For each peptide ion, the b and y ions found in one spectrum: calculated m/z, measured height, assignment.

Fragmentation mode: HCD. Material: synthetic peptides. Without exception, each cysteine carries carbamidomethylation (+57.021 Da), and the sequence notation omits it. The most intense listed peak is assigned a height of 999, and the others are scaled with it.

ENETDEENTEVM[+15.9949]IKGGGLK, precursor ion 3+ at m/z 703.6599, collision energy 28
147.113 75 y1
244.093 200 b2
280.182 12 y6++
373.135 109 b3
410.241 56 y8++
431.261 135 y5
459.776 96 y9++
474.183 21 b4
524.297 90 y10++
559.356 81 y6
574.821 228 y11++
589.210 20 b5
631.842 390 y12++
672.440 60 y7
696.364 516 y13++
718.253 19 b6
760.885 564 y14++
818.398 999 y15++
868.922 827 y16++
918.544 100 y9
933.443 371 y17++
990.465 20 y18++
1047.587 61 y10
1148.634 26 y11

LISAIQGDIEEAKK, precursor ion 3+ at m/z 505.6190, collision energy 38
147.113 560 y1
227.175 360 b2
275.208 275 y2
346.245 298 y3
385.245 134 b4
475.287 321 y4
498.329 50 b5
509.264 124 y9++
565.806 62 y10++
604.330 388 y5
644.841 55 y12++
717.414 355 y6
832.441 163 y7
889.463 999 y8
1017.521 438 y9
1130.605 116 y10

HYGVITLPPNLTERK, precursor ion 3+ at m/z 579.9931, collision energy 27
147.113 3 y1
301.130 62 b2
303.214 12 y2
336.179 40 b6++
392.721 19 b7++
429.246 46 y7++
441.248 5 b8++
457.219 45 b4
477.772 999 y8++
533.304 34 y4
534.314 39 y9++
570.303 62 b5
584.838 5 y10++
641.380 8 y11++
646.388 27 y5
671.351 173 b6
719.425 31 y13++
760.431 33 y6
784.435 320 b7
800.956 27 y14++
857.484 292 y7
954.537 305 y8
1092.584 5 b10

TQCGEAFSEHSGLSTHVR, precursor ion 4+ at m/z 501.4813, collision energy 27
175.119 96 y1
230.114 457 b2
300.167 28 y5++
390.144 34 b3
403.871 81 y11+++
411.246 69 y3
428.735 31 y8++
452.893 106 y12+++
476.572 106 y13+++
512.294 37 y4
538.594 114 y15+++
561.786 38 y10++
591.937 999 y16+++
599.326 92 y5
605.302 447 y11++
678.836 461 y12++
714.355 551 y13++
769.432 68 y7
778.876 199 y14++
807.387 188 y15++
856.464 112 y8

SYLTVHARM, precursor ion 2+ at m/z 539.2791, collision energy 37
150.058 264 y1
251.103 597 b2
257.631 142 y4++
306.159 65 y2
307.166 92 y5++
357.689 97 y6++
364.187 64 b3
377.197 246 y3
414.231 90 y7++
514.255 617 y4
613.324 442 y5
714.372 999 y6
827.456 710 y7

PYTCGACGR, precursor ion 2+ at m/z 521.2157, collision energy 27
175.119 10 y1
232.140 13 y2
261.123 313 b2
340.634 34 y6++
362.171 102 b3
391.158 53 y7++
392.171 29 y3
463.208 27 y4
472.689 57 y8++
520.230 179 y5
522.202 24 b4
680.260 293 y6
781.308 999 y7
944.371 338 y8

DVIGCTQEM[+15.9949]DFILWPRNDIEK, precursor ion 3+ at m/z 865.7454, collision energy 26
147.113 83 y1
215.103 638 b2
276.155 50 y2
328.187 134 b3
385.208 105 b4
389.239 57 y3
436.235 74 y7++
529.275 77 y8++
545.239 41 b5
585.817 52 y9++
715.893 77 y11++
846.924 93 y13++
871.463 346 y7
911.446 232 y14++
975.475 211 y15++
1025.999 449 y16++
1057.542 154 y8
1106.014 226 y17++
1134.525 999 y18++
1170.627 117 y9
1191.067 220 y19++
1430.779 46 y11

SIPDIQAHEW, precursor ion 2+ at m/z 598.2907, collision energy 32
201.123 144 b2
205.097 124 y1
298.176 25 b3
334.140 39 y2
392.193 12 y6++
471.199 247 y3
498.233 999 y8++
542.236 177 y4
670.294 158 y5
783.378 274 y6
898.405 332 y7
995.458 572 y8

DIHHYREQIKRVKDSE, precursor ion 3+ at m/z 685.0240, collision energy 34
148.060 276 y1
229.118 64 b2
235.092 107 y2
366.177 639 b3
411.704 24 b6++
478.214 33 y4
503.236 86 b4
540.255 77 b8++
577.283 35 y5
694.386 59 y11++
733.384 32 y6
775.918 374 y12++
844.447 999 y13++
861.479 54 y7
909.990 63 b14++
912.977 228 y14++

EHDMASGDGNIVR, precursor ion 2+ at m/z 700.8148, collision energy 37
175.119 332 y1
267.109 817 b2
274.187 78 y2
336.126 50 b6++
382.136 710 b3
387.271 32 y3
501.314 15 y4
513.176 89 b4
558.336 999 y5
584.213 59 b5
636.294 116 y12++
671.245 7 b6
673.363 69 y6
730.384 301 y7
817.416 706 y8
888.453 711 y9
1014.358 15 b10
1019.494 607 y10
1134.521 777 y11

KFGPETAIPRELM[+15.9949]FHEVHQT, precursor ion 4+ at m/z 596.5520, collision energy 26
120.066 752 y1
248.124 267 y2
276.171 153 b2
333.192 54 b3
385.183 56 y3
559.287 72 b5
590.971 453 b15+++
613.294 104 y5
633.986 85 b16+++
667.008 111 b17+++
684.339 405 y17+++
703.346 999 y18+++
712.695 779 b18+++
731.372 204 b7
752.369 611 y19+++
770.372 368 y12++
826.914 81 y13++
862.433 131 y14++
912.957 99 y15++
1000.009 101 b17++

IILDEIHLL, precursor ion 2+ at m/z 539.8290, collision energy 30
132.102 4 y1
227.175 467 b2
245.186 15 y2
340.259 20 b3
382.245 239 y3
417.740 13 b7++
426.745 32 y7++
455.286 8 b4
474.282 5 b8++
483.287 16 y8++
495.329 56 y4
584.329 14 b5
624.372 69 y5
697.413 4 b6
739.398 255 y6
834.472 83 b7
852.483 999 y7
947.556 6 b8
965.567 125 y8

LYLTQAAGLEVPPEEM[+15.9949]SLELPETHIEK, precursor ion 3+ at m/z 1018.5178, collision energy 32
147.113 29 y1
276.155 30 y2
277.155 357 b2
389.239 77 y3
390.239 78 b3
427.224 25 y7++
491.286 47 b4
526.298 78 y4
619.345 26 b5
627.346 113 y5
648.346 25 y11++
690.382 57 b6
756.389 18 y6
761.419 31 b7
818.441 48 b8
853.441 487 y7
899.432 48 y15++
947.959 999 y16++
966.525 160 y8
997.493 37 y17++
1060.567 43 b10
1095.568 122 y9
1159.636 23 b11
1208.652 45 y10
1295.684 69 y11
1442.720 32 y12
1571.762 25 y13
1700.805 10 y14
1797.858 40 y15
1894.910 120 y16